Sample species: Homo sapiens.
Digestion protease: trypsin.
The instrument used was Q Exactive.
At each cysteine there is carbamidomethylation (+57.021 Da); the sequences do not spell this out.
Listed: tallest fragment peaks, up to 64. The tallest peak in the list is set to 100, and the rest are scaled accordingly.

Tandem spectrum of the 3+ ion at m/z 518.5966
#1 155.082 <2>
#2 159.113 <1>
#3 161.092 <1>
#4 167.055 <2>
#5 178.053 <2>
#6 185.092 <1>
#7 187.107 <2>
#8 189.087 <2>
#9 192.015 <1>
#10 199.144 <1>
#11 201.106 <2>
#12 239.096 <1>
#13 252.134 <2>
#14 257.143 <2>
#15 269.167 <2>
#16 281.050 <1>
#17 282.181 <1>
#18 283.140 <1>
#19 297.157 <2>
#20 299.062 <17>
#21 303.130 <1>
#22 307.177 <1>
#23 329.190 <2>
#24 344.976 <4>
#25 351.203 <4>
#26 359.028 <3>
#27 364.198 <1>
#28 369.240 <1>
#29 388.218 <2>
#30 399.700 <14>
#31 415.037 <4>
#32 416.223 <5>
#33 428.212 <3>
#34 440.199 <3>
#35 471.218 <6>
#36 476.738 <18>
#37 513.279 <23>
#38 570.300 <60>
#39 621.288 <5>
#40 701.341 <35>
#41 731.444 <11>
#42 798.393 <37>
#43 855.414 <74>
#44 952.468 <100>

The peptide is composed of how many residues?
It contains 17 residues.

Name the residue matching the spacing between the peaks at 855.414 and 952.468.
The distance between the peaks is 97.054, which fits the residue mass of proline (P), 97.053.

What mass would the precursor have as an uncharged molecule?
First m/z − 1.00728, then × 3: 1552.768 Da.

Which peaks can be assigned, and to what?
int(PG)	155.08
int(SV-CO)	159.11
a2	161.09
int(PS)	185.09
int(SV)	187.11
b2	189.09
int(PGP)	252.13
y5++	257.14
b4	303.13
y3	329.19
int(VPGP)	351.20
y8++	399.70
y4	416.22
y9++	428.21
int(PGPMG)	440.20
y10++	476.74
y5	513.28
y6	570.30
y7	701.34
y8	798.39
y9	855.41
y10	952.47

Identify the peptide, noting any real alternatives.
STGGISVPGPMGPSGPR (confidence 99%)

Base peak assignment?
Ion y10 is the peak at m/z 952.468: the last 10 residues (PGPMGPSGPR), charge 1+.

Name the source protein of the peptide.
Collagen alpha-1(I) chain (COL1A1, P02452), residues 171 to 187.

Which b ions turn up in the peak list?
b2 and b4.